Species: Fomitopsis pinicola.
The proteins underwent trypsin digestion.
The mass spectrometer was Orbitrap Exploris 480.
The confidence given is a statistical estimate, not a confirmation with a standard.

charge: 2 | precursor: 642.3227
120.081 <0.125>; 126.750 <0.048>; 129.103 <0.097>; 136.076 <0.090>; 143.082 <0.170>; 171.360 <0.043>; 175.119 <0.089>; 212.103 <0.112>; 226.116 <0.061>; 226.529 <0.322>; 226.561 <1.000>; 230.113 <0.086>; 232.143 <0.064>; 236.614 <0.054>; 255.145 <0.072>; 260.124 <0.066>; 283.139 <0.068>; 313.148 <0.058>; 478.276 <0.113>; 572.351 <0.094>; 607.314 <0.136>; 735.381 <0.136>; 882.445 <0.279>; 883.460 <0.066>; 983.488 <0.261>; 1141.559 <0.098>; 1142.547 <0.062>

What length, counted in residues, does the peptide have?
Length: 12 residues.

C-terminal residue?
Arginine (R).

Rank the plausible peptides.
AASATFQEFVGR, probability 99%

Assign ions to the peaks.
  120.081 F immonium
  143.082 b2
  175.119 y1
  212.103 b3-H2O
  230.113 b3
  232.143 y2
  260.124 internal SAT
  283.139 b4-H2O
  478.276 y4
  607.314 y5
  735.381 y6
  882.445 y7
  983.488 y8
  1141.559 y10

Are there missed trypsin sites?
No, none.